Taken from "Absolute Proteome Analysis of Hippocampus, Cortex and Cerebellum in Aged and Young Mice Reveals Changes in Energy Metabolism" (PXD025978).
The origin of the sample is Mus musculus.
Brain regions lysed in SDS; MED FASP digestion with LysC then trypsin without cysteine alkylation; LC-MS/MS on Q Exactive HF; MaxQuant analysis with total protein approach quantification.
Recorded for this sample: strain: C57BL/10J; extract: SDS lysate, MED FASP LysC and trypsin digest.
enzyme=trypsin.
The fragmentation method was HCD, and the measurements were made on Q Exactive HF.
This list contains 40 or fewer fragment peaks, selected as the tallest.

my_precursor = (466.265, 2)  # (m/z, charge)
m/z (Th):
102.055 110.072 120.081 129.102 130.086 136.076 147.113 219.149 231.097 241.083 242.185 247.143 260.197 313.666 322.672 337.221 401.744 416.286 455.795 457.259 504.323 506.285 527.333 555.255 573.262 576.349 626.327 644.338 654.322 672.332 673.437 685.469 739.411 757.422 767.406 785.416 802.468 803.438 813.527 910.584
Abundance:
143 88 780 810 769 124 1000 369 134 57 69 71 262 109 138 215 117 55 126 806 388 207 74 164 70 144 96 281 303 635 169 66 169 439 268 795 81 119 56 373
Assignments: 147.11 y1 +K | 260.20 y2 +L | 416.29 y4 +GV | 673.44 y6 +TR | 337.22 y6^2 | 802.47 y7 +E | 401.74 y7^2 | 573.26 b5 | 672.33 b6 +V | 785.42 b7 +L | 129.10 y1-H2O | 130.09 y1-NH3 | 242.19 y2-H2O | 241.08 b2-H2O | 555.26 b5-H2O | 654.32 b6-H2O | 767.41 b7-H2O | 102.06 a1 | 231.10 a2 | 644.34 a6 | 757.42 a7 | 457.26 parent-H2O^2
Best candidate: EETRGVLK (0.95)
Share of listed intensity explained: 69%
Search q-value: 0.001
Precursor neutral mass: 930.515 Da
Residues the ladder does not order: T3-R4